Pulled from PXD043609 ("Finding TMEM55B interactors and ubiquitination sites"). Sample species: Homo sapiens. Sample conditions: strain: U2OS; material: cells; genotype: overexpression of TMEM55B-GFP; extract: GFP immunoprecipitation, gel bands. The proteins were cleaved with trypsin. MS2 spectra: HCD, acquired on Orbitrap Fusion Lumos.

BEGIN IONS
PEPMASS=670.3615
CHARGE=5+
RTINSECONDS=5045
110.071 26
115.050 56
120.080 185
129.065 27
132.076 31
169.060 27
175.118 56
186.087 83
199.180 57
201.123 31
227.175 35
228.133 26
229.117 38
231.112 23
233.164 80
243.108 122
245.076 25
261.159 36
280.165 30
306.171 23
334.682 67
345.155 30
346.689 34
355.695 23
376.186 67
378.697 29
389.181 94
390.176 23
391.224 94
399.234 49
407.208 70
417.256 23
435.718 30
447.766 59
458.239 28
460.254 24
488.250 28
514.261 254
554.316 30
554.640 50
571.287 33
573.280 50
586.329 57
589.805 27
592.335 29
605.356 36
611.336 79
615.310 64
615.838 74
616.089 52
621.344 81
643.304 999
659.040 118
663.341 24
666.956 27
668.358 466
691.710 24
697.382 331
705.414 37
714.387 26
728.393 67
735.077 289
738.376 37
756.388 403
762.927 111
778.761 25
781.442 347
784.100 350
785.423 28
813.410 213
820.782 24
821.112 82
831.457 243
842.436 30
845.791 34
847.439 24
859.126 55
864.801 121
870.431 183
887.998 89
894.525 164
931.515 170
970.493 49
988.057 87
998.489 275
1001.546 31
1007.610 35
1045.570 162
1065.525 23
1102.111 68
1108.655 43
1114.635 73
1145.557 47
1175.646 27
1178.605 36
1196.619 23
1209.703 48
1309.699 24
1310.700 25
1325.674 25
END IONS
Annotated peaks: 110.071 (H immonium), 115.050 (int. GG), 120.080 (F immonium), 175.118 (y1), 186.087 (int. GQ), 199.180 (int. LI-CO), 201.123 (int. LS), 227.175 (int. LI), 228.133 (int. LGG), 229.117 (int. LD), 233.164 (int. FL-CO), 243.108 (int. GGQ), 245.076 (int. ED), 261.159 (int. FL), 306.171 (y5^2), 334.682 (y6^2), 376.186 (int. FLD), 378.697 (b6^2), 390.176 (int. GGQF), 391.224 (y7^2), 399.234 (b3), 407.208 (b7^2), 417.256 (y3), 435.718 (b8^2), 447.766 (y8^2), 514.261 (b4), 554.316 (y4), 554.640 (y15^3), 573.280 (b10^2), 592.335 (y16^3), 605.356 (y11^2), 611.336 (y5), 615.310 (a5), 621.344 (y17^3), 643.304 (b5), 659.040 (y18^3), 666.956 (precursor-NH3^5), 668.358 (y6), 697.382 (y19^3), 705.414 (y13^2), 728.393 (a6), 735.077 (y20^3), 738.376 (b6-H2O), 756.388 (b6), 762.927 (y14^2), 781.442 (y7), 784.100 (y21^3), 813.410 (b7), 831.457 (y15^2), 842.436 (a8), 845.791 (y23^3), 864.801 (y24^3), 870.431 (b8), 887.998 (y16^2), 894.525 (y8), 931.515 (y17^2), 970.493 (a9), 988.057 (y18^2), 998.489 (b9), 1007.610 (y9), 1045.570 (y19^2), 1102.111 (y20^2), 1108.655 (y10), 1145.557 (b10), 1175.646 (y21^2), 1209.703 (y11)
Proposed peptide: RLEDELGGQFLDLSLHDTVTTLILGGHNKR, very strong
Modified residues: none; Explained intensity: 86%; Cleavages seen: 25 of 29; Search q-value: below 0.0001; Order not fixed by the main ion series: R1-E3, T18-V19, N28-K29